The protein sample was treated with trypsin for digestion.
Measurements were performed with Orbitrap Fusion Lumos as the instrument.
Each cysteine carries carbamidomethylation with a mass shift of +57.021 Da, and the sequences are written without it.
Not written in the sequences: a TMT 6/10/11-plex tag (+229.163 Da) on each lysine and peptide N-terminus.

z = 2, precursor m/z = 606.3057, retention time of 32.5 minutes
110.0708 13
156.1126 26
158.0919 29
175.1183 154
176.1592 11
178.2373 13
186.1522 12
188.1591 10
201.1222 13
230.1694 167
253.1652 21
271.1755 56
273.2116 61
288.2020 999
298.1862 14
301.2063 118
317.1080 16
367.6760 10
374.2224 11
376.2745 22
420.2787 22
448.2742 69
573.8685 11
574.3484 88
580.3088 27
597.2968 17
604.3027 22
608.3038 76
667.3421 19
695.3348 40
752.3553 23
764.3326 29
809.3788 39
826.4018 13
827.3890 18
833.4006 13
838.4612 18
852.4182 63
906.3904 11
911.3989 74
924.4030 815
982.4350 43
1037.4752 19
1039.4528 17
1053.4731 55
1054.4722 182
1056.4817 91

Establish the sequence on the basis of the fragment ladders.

The precursor m/z of 606.3057 at charge 2+ translates to a neutral mass of 1210.597 Da.

y series | from C-terminus | start H2O + H+ (19.018):
y1 175.1183: +156.1005 = R
y2 288.2020: +113.0837 = L/I
y? 604.3027: +316.1007 = a gap, not read here
y? 764.3326: +160.0299 = C(+57.02)
y? 911.3989: +147.0663 = F
Gap between the last y ion and the whole peptide (MH+): 300.21 = A with the terminal +229.16

b ions read from the N-terminal end; the starting point is a proton (1.007):
b1 301.2063: +300.1990 = A with the terminal +229.16
b2 448.2742: +147.0679 = F
b3 608.3038: +160.0296 = C(+57.02)
b4 695.3348: +87.0310 = S
b5 752.3553: +57.0205 = G
b6 809.3788: +57.0235 = G
b7 924.4030: +115.0242 = D
Beyond the last b ion, up to the whole peptide (MH+, less water): 269.19 = a gap that fits L/I + R (order open)

AFCSGGDIR matches; calculated mass 1210.597 Da. These steps cannot tell L from I.

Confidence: near certain
Annotated peaks: 158.0919 y1-NH3; 175.1183 y1; 230.1694 intact tag; 271.1755 y2-NH3; 273.2116 a1; 288.2020 y2; 301.2063 b1; 317.1080 int SGGD; 420.2787 a2; 448.2742 b2; 580.3088 a3; 597.2968 prec-H2O++; 604.3027 y6; 608.3038 b3; 667.3421 a4; 695.3348 b4; 752.3553 b5; 764.3326 y7; 809.3788 b6; 906.3904 b7-H2O; 911.3989 y8; 924.4030 b7